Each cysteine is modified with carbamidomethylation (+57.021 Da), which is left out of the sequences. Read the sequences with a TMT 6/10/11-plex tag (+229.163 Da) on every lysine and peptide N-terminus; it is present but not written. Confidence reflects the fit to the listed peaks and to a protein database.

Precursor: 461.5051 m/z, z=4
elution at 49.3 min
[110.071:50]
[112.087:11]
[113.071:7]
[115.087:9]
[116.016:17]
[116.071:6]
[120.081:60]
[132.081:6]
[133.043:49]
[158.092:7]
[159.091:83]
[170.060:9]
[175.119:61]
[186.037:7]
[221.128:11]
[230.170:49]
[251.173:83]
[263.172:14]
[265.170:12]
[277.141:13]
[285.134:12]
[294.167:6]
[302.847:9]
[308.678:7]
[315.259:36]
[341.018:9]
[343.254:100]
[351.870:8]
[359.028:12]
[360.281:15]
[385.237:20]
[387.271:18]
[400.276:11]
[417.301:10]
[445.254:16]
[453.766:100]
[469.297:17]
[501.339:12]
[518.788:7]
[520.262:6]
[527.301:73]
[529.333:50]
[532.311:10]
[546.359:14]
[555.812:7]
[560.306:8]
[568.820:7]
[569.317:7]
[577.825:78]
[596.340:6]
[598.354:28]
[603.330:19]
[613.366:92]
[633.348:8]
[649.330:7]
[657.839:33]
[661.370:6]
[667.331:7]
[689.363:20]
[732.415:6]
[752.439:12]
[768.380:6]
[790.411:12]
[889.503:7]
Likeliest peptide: LWCTFHRPELVR [99%]
Mods: only the fixed ones | Formula: C82[13C]4H132N23[15N]O19S | Calculated mass: 1841.9926 Da | Precursor error: -0.7 ppm | Share of listed intensity explained: 75% | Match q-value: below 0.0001 | Protein's organism: Mus musculus | Measured neutral mass: 1841.991 Da | Residues whose order the peaks leave open: P8-E9, L10-V11
Ion assignments:
110.071 H immonium
112.087 R-NH3 immonium
120.081 F immonium
133.043 C(cam) immonium
158.092 y1-NH3
159.091 W immonium
175.119 y1
230.170 whole tag
285.134 internal-FH
294.167 internal-HR
302.847 y7^3
315.259 a1
343.254 b1
351.870 y8^3
385.237 y6^2
387.271 y3
445.254 y7-NH3^2
453.766 y7^2
501.339 a2
518.788 y8-NH3^2
520.262 internal-HRPE
527.301 y8^2
529.333 b2
568.820 y9-H2O^2
569.317 y9-NH3^2
577.825 y9^2
596.340 y5-NH3
613.366 y5
649.330 y10-NH3^2
657.839 y10^2
661.370 a3
689.363 b3
752.439 y6-NH3
790.411 b4
889.503 y7-NH3

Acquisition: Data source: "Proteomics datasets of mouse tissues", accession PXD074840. Sample organism: Mus musculus. Conditions of this sample: strain: C57BL/6N; sex: male and female mixed in TMT set. The digestion used trypsin. For these measurements the instrument was Orbitrap Exploris 240 and fragmentation was done by HCD.